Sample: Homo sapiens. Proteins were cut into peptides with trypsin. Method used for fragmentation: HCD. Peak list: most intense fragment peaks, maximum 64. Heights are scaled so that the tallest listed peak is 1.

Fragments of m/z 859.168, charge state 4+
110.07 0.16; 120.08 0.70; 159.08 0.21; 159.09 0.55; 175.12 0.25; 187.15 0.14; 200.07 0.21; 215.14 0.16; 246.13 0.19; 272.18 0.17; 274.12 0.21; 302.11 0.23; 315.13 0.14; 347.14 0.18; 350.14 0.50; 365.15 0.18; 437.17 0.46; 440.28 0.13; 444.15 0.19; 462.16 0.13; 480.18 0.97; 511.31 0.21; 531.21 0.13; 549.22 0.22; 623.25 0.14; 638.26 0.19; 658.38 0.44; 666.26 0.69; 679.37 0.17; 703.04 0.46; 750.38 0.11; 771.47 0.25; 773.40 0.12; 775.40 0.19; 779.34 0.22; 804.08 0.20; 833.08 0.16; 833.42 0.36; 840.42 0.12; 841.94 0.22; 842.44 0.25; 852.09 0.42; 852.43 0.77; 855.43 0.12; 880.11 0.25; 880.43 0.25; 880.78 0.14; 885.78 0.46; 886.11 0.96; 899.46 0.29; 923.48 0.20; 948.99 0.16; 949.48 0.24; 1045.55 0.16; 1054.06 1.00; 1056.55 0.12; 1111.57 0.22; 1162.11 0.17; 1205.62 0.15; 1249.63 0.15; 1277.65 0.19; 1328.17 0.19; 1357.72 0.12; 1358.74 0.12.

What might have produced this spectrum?
1. [+43.0058]-SSFDWLTGSSTDPLVDHTSPSSDSLLFAHKR | very strong

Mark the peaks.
{"110.07": "H immonium", "120.08": "F immonium", "159.08": "internal TG", "159.09": "W immonium", "175.12": "y1", "187.15": "internal LT-CO", "200.07": "b2-H2O", "215.14": "internal LT", "274.12": "internal DW-CO", "302.11": "internal DW", "347.14": "b3-H2O", "350.14": "internal SFD", "365.15": "b3", "440.28": "y3", "462.16": "b4-H2O", "480.18": "b4", "511.31": "y4", "638.26": "a5", "658.38": "y5", "666.26": "b5", "679.37": "y12²⁺", "703.04": "y19³⁺", "771.47": "y6", "773.40": "y14²⁺", "779.34": "b6", "804.08": "y22³⁺", "833.08": "y23³⁺", "833.42": "y15-NH3²⁺", "841.94": "y15²⁺", "842.44": "y15²⁺ isotope", "852.09": "y24³⁺", "852.43": "y24³⁺ isotope", "885.78": "y25³⁺", "886.11": "y25³⁺ isotope", "899.46": "y16²⁺", "923.48": "y26³⁺", "948.99": "y17²⁺", "1045.55": "y19-NH3²⁺", "1054.06": "y19²⁺", "1111.57": "y20²⁺", "1162.11": "y21²⁺", "1205.62": "y22²⁺", "1277.65": "y24²⁺", "1328.17": "y25²⁺", "1357.72": "y12", "1358.74": "y12 isotope"}

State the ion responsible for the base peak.
The m/z 1054.06 peak is y19²⁺, meaning the last 19 residues (PLVDHTSPSSDSLLFAHKR), charge 2+.